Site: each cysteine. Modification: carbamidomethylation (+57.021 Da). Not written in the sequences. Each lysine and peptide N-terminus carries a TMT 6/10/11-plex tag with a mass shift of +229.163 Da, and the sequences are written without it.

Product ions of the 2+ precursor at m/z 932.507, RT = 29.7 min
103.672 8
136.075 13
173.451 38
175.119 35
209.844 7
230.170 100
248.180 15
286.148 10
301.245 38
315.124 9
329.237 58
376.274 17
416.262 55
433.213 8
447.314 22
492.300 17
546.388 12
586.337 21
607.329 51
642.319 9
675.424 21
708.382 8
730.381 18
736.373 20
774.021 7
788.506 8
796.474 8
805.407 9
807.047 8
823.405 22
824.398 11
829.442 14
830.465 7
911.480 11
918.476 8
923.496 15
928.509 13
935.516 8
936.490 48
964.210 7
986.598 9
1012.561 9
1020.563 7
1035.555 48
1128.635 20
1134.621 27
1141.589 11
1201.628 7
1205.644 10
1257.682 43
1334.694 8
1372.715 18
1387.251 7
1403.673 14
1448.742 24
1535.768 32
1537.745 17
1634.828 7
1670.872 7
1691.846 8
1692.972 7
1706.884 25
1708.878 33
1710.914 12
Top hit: VYDESLVVAQDLQR
Assignment confidence: 99%
Bonds covered: 11 of 13; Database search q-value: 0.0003; Order taken from the database: Q10-D11, L12-Q13
Labelled peaks: 175.119: y1 | 416.262: y3 | 730.381: y6 | 829.442: y7 | 928.509: y8 | 1128.635: y10 | 1257.682: y11 | 1372.715: y12 | 1535.768: y13 | 329.237: b1 | 492.300: b2 | 607.329: b3 | 736.373: b4 | 823.405: b5 | 936.490: b6 | 1035.555: b7 | 1134.621: b8 | 1205.644: b9 | 1448.742: b11 | 286.148: y2-NH3 | 642.319: y5-NH3 | 911.480: y8-NH3 | 918.476: b6-H2O | 301.245: a1 | 923.496: parent-H2O 2+ | 136.075: immonium Y | 230.170: cleaved tag

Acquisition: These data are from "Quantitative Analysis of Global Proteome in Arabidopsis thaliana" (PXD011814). The biological source of the sample is Arabidopsis thaliana. Recorded for this sample: material: seedling. Proteolysis: trypsin. Acquisition: HCD on Q Exactive.